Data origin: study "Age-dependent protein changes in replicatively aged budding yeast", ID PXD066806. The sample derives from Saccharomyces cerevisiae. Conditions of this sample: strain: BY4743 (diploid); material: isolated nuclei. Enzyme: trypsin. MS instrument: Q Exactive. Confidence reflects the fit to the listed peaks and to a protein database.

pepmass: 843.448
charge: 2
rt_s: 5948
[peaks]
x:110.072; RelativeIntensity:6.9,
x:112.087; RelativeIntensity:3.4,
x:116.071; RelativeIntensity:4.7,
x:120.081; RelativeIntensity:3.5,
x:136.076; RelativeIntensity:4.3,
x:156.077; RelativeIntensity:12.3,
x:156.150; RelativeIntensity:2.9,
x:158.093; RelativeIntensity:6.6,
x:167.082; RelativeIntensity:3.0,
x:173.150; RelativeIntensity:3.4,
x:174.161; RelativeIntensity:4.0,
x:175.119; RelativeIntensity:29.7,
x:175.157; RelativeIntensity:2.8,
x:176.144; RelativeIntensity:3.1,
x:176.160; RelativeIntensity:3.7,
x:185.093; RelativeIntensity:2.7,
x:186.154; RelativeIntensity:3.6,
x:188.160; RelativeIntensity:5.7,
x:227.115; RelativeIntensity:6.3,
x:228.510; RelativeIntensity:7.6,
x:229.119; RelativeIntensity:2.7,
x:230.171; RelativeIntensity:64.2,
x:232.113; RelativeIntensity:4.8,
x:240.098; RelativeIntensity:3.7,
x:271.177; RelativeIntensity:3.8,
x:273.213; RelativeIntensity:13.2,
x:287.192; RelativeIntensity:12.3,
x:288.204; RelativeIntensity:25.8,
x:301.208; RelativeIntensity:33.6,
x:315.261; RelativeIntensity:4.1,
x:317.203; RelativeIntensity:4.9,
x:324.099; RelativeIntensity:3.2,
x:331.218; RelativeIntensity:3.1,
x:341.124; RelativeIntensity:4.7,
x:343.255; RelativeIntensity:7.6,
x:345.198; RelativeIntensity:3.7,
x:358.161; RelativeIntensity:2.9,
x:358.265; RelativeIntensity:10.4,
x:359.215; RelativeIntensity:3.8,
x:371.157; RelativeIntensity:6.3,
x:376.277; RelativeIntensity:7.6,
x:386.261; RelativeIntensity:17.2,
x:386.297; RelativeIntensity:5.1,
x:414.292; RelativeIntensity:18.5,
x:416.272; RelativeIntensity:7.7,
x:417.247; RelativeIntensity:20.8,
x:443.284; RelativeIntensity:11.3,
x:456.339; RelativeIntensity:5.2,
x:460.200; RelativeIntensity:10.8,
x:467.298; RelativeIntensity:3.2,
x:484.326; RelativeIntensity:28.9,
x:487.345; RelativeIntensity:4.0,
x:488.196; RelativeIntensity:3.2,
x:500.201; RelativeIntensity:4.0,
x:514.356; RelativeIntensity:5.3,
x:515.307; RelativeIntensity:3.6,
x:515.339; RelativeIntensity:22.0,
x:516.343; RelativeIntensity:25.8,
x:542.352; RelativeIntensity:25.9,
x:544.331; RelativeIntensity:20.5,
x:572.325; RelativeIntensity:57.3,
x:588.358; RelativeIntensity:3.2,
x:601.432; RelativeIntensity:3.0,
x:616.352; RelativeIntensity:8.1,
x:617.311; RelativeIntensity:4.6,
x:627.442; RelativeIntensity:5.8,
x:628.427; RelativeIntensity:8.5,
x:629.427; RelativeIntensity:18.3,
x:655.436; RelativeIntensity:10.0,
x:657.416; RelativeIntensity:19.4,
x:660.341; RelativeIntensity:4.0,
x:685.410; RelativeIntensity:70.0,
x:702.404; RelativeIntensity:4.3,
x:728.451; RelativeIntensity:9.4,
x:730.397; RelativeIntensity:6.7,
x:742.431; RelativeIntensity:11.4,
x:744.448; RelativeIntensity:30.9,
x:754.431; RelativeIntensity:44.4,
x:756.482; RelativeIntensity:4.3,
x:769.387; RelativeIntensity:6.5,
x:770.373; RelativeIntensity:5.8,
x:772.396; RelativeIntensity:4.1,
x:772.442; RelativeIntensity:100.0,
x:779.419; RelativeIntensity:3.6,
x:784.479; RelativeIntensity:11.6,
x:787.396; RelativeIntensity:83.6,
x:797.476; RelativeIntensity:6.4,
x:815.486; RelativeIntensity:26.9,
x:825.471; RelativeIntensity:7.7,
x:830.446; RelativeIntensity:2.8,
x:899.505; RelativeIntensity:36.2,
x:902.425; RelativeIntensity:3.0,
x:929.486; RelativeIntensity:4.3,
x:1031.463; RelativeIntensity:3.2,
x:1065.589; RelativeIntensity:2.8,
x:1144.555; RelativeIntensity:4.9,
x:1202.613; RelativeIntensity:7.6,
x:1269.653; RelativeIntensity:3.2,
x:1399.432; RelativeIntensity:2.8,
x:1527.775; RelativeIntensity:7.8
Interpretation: [TMT6plex]-ALQIEDPSADELR (99%)
PTMs: a TMT 6/10/11-plex tag on the N-terminus
Monoisotopic mass: 1684.8835 Da
Cleavages seen: 9 of 12
Specificity: one end was not made by the enzyme
Residues whose order the peaks leave open: P7-D10
Fragment ions: 112.087 Imm-R-17 | 158.093 y1-17 | 175.119 y1 | 230.171 intact tag | 271.177 y2-17 | 273.213 a1 | 288.204 y2 | 301.208 b1 | 358.161 internal IED | 371.157 internal DPSA | 386.297 a2 | 414.292 b2 | 417.247 y3 | 500.201 internal PSADE | 514.356 a3 | 542.352 b3 | 627.442 a4 | 655.436 b4 | 756.482 a5 | 769.387 y7-18 | 770.373 y7-17 | 784.479 b5 | 787.396 y7 | 899.505 b6 | 902.425 y8 | 1031.463 y9 | 1065.589 b8-18 | 1144.555 y10 | 1269.653 b10